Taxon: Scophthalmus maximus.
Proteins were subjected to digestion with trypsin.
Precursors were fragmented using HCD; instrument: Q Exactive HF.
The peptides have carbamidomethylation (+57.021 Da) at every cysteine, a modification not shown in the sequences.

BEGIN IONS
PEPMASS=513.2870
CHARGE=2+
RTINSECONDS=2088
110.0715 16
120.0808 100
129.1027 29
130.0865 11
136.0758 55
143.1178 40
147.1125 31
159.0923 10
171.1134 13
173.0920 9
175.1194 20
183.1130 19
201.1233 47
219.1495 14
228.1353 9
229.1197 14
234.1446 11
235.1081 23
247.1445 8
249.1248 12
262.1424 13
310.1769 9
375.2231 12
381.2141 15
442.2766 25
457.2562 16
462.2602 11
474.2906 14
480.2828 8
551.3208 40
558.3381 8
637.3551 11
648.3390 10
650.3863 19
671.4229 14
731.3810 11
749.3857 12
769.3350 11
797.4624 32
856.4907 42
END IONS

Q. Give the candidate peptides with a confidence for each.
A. EVFVAVAYK
Estimated probability: 0.99

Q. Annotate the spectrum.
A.
120.0808  F immonium
129.1027  y(1)-H2O
130.0865  y(1)-NH3
136.0758  Y immonium
143.1178  VA-CO internal
147.1125  y(1)
171.1134  VA internal
201.1233  a(2)
219.1495  VF-CO internal
229.1197  b(2)
235.1081  AY internal
247.1445  VF internal
310.1769  y(2)
381.2141  y(3)
480.2828  y(4)
551.3208  y(5)
650.3863  y(6)
797.4624  y(7)

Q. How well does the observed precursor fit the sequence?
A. Error +0.1 ppm vs. calculated m/z 513.2869.

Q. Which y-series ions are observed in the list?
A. y1, y2, y3, y4, y5, y6 and y7.